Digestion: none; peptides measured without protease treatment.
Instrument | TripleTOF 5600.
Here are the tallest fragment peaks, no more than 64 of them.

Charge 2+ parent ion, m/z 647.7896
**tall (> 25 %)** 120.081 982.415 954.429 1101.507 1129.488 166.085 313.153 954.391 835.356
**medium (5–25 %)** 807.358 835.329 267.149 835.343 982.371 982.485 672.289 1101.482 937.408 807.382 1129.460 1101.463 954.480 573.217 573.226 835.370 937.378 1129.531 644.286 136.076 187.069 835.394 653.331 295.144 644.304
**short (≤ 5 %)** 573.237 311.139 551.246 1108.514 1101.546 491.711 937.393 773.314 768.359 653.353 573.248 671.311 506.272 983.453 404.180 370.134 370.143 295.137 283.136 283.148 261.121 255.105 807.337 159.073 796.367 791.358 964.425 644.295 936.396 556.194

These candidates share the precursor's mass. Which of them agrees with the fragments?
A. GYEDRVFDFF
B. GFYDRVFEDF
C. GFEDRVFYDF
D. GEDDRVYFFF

D: GEDDRVYFFF. Matched b and y ions: 6 for A, 2 for B, 2 for C and 10 for D.

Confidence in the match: 0.99
Interpreted peaks: immonium F = 120.081 | immonium Y = 136.076 | a2 = 159.073 | y1 = 166.085 | b2 = 187.069 | y2-H2O = 295.144 | int. YF = 311.139 | y2 = 313.153 | b8++ = 491.711 | b5-NH3 = 556.194 | b5 = 573.226 | a6 = 644.295 | b6 = 672.289 | a7 = 807.358 | b7 = 835.356 | a8 = 954.429 | b8-H2O = 964.425 | b8 = 982.415 | a9 = 1101.482 | y8 = 1108.514 | b9 = 1129.488